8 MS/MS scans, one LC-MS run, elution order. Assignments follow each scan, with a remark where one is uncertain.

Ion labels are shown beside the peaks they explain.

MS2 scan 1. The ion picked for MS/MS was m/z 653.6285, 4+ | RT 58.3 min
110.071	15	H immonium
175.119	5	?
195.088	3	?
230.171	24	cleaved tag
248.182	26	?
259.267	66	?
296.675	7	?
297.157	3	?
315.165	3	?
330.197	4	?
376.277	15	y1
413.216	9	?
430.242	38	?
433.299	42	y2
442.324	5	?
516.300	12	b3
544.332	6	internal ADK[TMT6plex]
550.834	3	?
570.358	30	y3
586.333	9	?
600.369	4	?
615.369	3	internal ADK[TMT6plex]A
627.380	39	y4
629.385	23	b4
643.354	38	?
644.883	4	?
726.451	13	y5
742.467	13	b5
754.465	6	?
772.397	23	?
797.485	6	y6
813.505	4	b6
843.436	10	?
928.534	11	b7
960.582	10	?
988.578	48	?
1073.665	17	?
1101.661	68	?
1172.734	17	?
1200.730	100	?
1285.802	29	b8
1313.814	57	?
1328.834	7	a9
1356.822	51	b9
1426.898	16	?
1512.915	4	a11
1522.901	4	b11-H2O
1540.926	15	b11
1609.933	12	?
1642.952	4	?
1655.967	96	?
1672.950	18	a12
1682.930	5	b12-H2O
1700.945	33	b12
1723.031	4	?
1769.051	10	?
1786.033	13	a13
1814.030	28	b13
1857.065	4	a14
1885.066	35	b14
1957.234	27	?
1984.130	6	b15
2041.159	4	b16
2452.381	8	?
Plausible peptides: {"[TMT6plex]-SAQLLADK[TMT6plex]APSC[Carbamidomethyl]LAVGHGK[TMT6plex] isolated at M+1": "almost certain, 99%"}
PTMs: a TMT 6/10/11-plex tag on the N-terminus, a TMT 6/10/11-plex tag on K8, carbamidomethylation on C12 and a TMT 6/10/11-plex tag on K19; Elemental formula: C106[13C]12H199N28[15N]3O32S; Cleavages seen: 15 of 18; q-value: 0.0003; Source protein: Uncharacterized protein YobT (yobT, O34910); Residues: 196-214; Measured neutral mass: 2610.485 Da (M+1 peak)

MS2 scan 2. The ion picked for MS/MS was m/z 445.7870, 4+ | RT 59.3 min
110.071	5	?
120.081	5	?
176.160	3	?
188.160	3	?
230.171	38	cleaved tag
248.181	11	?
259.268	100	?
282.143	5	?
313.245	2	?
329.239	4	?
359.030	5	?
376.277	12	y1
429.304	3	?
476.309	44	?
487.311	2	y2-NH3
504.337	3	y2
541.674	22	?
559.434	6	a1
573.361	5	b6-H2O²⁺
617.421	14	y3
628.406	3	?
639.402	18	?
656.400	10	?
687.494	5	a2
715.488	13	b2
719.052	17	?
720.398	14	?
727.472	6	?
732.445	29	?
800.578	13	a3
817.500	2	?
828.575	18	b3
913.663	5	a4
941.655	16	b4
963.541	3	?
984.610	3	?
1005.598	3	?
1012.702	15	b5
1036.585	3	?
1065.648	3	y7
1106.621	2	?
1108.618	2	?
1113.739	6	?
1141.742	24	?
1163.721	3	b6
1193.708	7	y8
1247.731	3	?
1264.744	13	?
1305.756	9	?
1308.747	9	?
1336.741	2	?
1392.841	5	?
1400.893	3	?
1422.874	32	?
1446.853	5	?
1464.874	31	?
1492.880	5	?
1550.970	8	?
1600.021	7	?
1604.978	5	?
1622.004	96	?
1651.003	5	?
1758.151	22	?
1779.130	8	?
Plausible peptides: {"[TMT6plex]-K[TMT6plex]QIIAELQK[TMT6plex] plus a sodium ion in place of a proton (+21.982 Da), site not determined": "highly likely, 90%"}
Source protein: Uncharacterized protein YyaL (yyaL, P37512); Residues: 618-626; Measured neutral mass: 1779.119 Da

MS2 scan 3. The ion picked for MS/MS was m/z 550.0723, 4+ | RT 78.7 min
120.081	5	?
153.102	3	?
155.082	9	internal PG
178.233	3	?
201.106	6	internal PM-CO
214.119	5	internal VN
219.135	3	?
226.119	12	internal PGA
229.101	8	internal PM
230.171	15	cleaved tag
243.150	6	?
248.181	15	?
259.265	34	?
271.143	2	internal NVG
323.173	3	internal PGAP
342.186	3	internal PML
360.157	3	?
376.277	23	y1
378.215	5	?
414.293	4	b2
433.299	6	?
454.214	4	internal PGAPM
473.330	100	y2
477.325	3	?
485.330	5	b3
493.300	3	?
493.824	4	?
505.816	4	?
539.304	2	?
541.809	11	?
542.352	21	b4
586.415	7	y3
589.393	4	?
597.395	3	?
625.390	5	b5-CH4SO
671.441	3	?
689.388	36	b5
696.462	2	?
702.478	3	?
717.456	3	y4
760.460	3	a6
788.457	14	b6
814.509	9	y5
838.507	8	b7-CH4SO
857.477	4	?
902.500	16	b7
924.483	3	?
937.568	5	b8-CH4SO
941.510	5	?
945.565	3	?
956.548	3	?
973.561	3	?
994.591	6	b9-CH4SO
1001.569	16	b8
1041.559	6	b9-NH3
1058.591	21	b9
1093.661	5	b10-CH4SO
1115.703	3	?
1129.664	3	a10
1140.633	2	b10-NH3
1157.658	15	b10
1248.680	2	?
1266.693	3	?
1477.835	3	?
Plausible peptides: {"[TMT6plex]-AIAGM[Oxidation]VNVGVPGAPMLPK[TMT6plex] isolated at M+1": "almost certain, 99%"}
PTMs: a TMT 6/10/11-plex tag on the N-terminus, oxidation on M5 and a TMT 6/10/11-plex tag on K18; Elemental formula: C93[13C]8H172N22[15N]2O25S2; Cleavages seen: 14 of 17; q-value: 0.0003; Source protein: NAD-dependent malic enzyme 3 (malS, O34389); Residues: 498-515; Measured neutral mass: 2196.260 Da (M+1 peak)

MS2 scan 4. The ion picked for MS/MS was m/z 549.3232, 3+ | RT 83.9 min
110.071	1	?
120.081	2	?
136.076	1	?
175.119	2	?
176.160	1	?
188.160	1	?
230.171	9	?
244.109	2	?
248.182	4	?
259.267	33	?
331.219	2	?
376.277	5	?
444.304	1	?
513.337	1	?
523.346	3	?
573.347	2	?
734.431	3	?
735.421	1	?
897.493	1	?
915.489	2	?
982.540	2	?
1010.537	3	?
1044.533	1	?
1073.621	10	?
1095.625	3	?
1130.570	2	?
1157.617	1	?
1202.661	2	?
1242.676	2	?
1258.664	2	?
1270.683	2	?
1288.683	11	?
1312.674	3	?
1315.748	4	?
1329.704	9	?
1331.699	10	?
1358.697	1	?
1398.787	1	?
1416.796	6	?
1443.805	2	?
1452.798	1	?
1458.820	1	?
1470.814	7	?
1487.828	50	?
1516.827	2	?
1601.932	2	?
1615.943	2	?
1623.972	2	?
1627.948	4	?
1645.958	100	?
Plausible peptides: not identified
Measured neutral mass: 1644.948 Da

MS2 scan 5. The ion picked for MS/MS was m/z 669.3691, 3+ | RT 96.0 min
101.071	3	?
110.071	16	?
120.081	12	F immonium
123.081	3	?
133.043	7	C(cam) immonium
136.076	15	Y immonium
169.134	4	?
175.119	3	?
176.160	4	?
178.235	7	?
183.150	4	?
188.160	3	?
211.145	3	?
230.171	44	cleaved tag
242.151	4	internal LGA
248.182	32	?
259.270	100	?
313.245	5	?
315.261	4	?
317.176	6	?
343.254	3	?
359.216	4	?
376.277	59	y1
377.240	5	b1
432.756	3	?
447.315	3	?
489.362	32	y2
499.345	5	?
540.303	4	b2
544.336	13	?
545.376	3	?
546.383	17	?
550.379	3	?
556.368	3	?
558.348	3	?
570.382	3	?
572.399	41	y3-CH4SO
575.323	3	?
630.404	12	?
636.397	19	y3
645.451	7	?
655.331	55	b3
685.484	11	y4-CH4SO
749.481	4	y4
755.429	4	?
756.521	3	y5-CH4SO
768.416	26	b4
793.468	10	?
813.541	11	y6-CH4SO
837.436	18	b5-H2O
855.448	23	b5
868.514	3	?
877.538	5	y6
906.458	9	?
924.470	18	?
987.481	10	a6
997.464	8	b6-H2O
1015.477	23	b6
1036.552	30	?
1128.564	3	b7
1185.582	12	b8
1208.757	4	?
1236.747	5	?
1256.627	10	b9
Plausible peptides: {"[TMT6plex]-FYDLSC[Carbamidomethyl]LGAIM[Oxidation]IK[TMT6plex] isolated at M+1": "almost certain, 99%"}
PTMs: a TMT 6/10/11-plex tag on the N-terminus, carbamidomethylation on C6, oxidation on M11 and a TMT 6/10/11-plex tag on K13; Elemental formula: C86[13C]8H151N17[15N]2O24S2; Cleavages seen: 12 of 12; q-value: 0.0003; Source protein: Dihydroorotate dehydrogenase B (NAD(+)), catalytic subunit (pyrD, P25996); Residues: 31-43; Measured neutral mass: 2005.085 Da (M+1 peak)

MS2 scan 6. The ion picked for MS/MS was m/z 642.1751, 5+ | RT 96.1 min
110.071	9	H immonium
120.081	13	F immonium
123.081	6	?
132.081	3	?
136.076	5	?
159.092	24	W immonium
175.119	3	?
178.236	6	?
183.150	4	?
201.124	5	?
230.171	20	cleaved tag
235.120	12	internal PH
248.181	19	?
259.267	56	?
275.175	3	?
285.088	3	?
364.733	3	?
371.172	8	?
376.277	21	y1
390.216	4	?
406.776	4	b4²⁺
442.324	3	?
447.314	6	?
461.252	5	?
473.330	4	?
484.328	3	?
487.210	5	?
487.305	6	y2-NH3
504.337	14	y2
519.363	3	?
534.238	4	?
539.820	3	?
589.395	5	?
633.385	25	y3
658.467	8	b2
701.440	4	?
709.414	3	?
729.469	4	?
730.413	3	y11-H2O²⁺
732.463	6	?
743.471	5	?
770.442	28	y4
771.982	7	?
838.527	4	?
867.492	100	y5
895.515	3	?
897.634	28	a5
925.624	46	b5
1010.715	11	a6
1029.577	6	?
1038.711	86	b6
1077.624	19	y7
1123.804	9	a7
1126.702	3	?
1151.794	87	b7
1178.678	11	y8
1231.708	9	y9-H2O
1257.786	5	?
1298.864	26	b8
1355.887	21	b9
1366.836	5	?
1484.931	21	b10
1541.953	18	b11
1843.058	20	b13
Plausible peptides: {"[TMT6plex]-AK[TMT6plex]PGILLFGEGWDLATPLPHEQK[TMT6plex] isolated at M+2": "almost certain, 99%"}
PTMs: a TMT 6/10/11-plex tag on the N-terminus, a TMT 6/10/11-plex tag on K2 and a TMT 6/10/11-plex tag on K23; Elemental formula: C142[13C]12H241N32[15N]3O38; Cleavages seen: 17 of 22; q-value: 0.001; Source protein: Pullulanase (amyX, C0SPA0); Residues: 426-448; Measured neutral mass: 3205.839 Da (M+2 peak)

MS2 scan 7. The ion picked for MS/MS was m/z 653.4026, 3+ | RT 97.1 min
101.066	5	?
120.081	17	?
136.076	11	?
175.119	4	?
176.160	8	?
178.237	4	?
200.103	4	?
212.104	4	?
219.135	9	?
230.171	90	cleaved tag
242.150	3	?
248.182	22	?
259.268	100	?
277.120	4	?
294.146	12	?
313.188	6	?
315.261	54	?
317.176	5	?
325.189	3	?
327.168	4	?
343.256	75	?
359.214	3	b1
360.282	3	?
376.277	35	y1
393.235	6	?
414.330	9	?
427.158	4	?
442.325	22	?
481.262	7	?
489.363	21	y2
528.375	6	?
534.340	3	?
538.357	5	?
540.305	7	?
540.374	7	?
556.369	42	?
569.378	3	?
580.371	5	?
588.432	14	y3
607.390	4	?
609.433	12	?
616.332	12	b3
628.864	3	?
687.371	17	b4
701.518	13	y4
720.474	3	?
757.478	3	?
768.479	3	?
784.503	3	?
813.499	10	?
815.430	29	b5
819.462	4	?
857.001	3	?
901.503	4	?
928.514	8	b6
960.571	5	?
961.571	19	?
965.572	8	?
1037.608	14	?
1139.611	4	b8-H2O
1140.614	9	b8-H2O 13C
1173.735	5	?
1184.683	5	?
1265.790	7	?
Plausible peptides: {"[TMT6plex]-EWAAQLQTVIVLK[TMT6plex] isolated at M+1": "almost certain, 99%"}
PTMs: a TMT 6/10/11-plex tag on the N-terminus and a TMT 6/10/11-plex tag on K13; Elemental formula: C86[13C]8H155N19[15N]2O23; Cleavages seen: 9 of 12; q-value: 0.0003; Source protein: ADP-dependent (S)-NAD(P)H-hydrate dehydratase (nnrD, P94368); Residues: 174-186; Measured neutral mass: 1957.186 Da (M+1 peak)

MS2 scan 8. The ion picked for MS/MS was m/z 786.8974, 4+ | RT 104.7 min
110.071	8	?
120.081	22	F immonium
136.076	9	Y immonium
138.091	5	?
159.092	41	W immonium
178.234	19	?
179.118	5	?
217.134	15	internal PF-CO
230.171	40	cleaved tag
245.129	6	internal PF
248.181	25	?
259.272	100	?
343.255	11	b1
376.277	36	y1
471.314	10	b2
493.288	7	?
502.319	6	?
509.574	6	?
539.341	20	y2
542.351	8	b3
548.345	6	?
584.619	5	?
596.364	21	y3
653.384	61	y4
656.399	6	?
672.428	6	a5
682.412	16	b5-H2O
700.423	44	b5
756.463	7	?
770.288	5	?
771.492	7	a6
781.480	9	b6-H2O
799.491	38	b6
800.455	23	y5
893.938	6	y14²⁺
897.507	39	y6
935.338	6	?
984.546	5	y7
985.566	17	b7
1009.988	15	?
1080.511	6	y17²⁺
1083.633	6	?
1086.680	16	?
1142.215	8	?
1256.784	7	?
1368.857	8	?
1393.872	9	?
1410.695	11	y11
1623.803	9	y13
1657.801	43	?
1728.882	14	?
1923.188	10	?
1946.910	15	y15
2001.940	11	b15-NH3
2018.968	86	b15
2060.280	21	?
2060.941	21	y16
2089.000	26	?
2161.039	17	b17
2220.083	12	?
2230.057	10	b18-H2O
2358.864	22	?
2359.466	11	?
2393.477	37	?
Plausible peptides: {"[TMT6plex]-LQAGTVWVNC[Carbamidomethyl]YNVFDAASPFGGYK[TMT6plex] and a sodium ion in place of a proton (+21.982 Da), position not fixed by the fragments": "highly likely, 90%"}
Source protein: Putative aldehyde dehydrogenase DhaS (dhaS, O34660); Residues: 444-467; Measured neutral mass: 3143.560 Da

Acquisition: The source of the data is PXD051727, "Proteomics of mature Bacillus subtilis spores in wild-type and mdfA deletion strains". Sample source (organism): Bacillus subtilis PY79. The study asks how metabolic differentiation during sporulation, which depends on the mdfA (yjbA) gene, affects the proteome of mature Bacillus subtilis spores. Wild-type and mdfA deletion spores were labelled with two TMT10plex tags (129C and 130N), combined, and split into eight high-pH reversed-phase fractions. Experimental condition: strain: PY79; material: mature spores; extract: high pH reversed-phase peptide fraction; fraction: 7. For digestion, trypsin was used. Measurements were performed with Orbitrap Fusion as the instrument.